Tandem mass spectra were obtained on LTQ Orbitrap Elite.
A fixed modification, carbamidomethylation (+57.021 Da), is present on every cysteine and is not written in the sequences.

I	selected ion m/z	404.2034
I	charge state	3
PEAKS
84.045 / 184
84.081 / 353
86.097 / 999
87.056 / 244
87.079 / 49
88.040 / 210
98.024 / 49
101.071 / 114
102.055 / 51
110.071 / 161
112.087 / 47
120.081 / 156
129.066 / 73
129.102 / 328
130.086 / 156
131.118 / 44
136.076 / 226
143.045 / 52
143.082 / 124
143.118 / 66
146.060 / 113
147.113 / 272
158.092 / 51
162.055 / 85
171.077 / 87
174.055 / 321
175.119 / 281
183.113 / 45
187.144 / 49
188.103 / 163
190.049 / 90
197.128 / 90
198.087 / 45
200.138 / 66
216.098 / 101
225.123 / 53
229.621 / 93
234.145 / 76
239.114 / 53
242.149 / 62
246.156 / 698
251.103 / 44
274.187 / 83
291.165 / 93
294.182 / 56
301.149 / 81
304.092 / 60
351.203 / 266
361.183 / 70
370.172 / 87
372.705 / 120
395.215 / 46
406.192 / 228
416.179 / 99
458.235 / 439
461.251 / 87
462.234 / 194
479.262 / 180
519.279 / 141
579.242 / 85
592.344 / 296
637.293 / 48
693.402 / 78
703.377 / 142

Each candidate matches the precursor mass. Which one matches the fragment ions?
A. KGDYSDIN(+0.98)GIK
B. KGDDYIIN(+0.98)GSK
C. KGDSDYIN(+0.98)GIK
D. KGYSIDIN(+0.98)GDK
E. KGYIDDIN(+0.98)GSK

B. The b and y ion matches total 2 for A, 8 for B, 2 for C, 1 for D and 5 for E.

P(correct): 99%
Fragment matches: 86.097 is immonium L/I, 84.081 is immonium K-NH3, 129.102 is y1-H2O, 147.113 is y1, 406.192 is y4, 136.076 is immonium Y, 88.040 is immonium D, 130.086 is y1-NH3, 519.279 is y5, 416.179 is b4, 291.165 is y3, 579.242 is b5, 301.149 is b3, 234.145 is y2